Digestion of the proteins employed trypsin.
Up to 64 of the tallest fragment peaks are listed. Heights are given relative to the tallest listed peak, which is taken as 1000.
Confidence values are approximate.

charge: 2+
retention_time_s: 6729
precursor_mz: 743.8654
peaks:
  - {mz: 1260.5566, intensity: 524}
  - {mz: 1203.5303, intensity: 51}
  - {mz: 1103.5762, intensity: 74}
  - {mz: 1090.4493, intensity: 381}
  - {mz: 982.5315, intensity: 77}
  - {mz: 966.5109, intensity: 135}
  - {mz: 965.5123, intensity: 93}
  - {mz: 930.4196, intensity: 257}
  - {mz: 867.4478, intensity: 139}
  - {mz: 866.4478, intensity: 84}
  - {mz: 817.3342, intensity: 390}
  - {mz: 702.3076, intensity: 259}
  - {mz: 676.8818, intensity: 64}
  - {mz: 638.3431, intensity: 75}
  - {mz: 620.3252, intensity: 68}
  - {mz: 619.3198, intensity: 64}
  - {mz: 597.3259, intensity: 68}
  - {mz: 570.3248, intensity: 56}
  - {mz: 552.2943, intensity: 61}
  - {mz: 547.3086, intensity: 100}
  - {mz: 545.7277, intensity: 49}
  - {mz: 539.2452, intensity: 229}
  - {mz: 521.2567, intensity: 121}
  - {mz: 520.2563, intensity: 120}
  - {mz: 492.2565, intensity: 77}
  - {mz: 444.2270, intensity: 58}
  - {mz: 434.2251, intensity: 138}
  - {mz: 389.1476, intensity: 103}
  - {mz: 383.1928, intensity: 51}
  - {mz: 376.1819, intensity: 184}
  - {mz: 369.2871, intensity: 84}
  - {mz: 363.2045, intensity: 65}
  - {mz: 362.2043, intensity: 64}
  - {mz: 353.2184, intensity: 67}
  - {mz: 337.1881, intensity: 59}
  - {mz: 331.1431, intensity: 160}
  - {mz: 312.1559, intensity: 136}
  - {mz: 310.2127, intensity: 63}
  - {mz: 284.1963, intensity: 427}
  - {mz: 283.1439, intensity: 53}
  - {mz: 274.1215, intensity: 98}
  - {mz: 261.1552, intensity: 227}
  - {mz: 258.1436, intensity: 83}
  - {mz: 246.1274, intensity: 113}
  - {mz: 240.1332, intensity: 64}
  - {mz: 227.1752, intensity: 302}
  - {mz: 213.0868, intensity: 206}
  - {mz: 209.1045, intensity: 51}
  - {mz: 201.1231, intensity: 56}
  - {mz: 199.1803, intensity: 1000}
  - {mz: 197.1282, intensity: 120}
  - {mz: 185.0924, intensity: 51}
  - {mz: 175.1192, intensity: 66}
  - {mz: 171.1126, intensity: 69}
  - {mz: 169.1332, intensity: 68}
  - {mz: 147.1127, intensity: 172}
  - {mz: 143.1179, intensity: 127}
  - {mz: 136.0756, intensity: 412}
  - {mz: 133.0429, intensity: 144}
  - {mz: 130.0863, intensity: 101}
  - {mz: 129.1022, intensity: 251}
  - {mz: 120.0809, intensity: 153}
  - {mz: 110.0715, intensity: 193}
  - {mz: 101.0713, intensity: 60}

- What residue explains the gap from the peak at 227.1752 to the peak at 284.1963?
  Measured gap 57.0211 versus residue mass 57.0215: a match to glycine (G).

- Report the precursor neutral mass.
  The expression (m/z − 1.00728) × 2 evaluates to 1485.716 Da.

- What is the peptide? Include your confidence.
  LIGLC[+57.0215]IDYYDGGK
Match confidence: almost certain

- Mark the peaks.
  129.1022	y1-H2O
130.0863	y1-NH3
133.0429	immonium C(cam)
136.0756	immonium Y
143.1179	int. IG-CO
147.1127	y1
171.1126	int. IG
199.1803	a2
227.1752	b2
246.1274	int. LC[+57.0215]-CO
261.1552	y3
274.1215	int. LC[+57.0215]
284.1963	b3
331.1431	int. GLC[+57.0215]
376.1819	y4
389.1476	int. C[+57.0215]ID
444.2270	int. IGLC[+57.0215]
539.2452	y5
545.7277	y9++
702.3076	y6
817.3342	y7
930.4196	y8
1090.4493	y9
1203.5303	y10
1260.5566	y11

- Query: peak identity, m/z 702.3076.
  m/z 702.3076 is identified as y6, representing the last 6 residues (YYDGGK), charge 1+.

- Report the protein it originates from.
  Lysophospholipid acyltransferase 5 (Lpcat3, Q91V01), residues 152 to 164.

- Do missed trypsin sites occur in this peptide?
  None present.

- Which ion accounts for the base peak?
  m/z 199.1803 is a2: the first 2 residues (LI), charge 1+, minus CO.